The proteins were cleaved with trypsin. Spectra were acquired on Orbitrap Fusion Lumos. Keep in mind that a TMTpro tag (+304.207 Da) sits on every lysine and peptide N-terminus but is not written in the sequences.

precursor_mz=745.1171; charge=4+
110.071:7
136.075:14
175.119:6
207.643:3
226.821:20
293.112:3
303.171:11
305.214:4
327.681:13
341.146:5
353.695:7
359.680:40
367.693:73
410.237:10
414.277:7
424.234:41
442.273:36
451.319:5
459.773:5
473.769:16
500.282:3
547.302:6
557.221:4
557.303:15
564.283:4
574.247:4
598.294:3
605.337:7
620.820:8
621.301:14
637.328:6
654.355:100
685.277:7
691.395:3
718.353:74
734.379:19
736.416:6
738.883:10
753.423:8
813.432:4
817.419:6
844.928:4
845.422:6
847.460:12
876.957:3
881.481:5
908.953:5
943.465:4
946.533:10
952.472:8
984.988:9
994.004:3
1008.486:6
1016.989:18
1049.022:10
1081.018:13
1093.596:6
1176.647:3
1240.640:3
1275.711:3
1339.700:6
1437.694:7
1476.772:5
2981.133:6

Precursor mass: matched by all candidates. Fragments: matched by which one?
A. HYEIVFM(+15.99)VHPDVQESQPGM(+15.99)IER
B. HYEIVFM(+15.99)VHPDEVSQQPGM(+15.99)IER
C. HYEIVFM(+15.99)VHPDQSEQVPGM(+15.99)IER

Best fit: C

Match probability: 0.99
Peak labels: immonium H 110.071 | immonium Y 136.075 | y1 175.119 | internal YE 293.112 | b2++ 303.171 | whole tag 305.214 | y6-CH4SO++ 327.681 | internal PDQ 341.146 | y6++ 359.680 | b3++ 367.693 | a1 414.277 | b4++ 424.234 | b1 442.273 | b5++ 473.769 | y4-CH4SO 500.282 | b6++ 547.302 | internal PDQSE 557.221 | y5-CH4SO 557.303 | y4 564.283 | b2 605.337 | b7++ 620.820 | y5 621.301 | y6-CH4SO 654.355 | internal PDQSEQ 685.277 | y6 718.353 | b3 734.379 | b9++ 738.883 | y7-CH4SO 753.423 | y7 817.419 | b11++ 844.928 | b11++ M+1 845.422 | b4 847.460 | y8-CH4SO 881.481 | b12++ 908.953 | b13-H2O++ 943.465 | b5 946.533 | b13++ 952.472 | b14-NH3++ 1008.486 | b14++ 1016.989 | b15++ 1081.018 | b6 1093.596 | b7 1240.640 | b8-CH4SO 1275.711 | b8 1339.700 | y13-CH4SO 1437.694 | b9 1476.772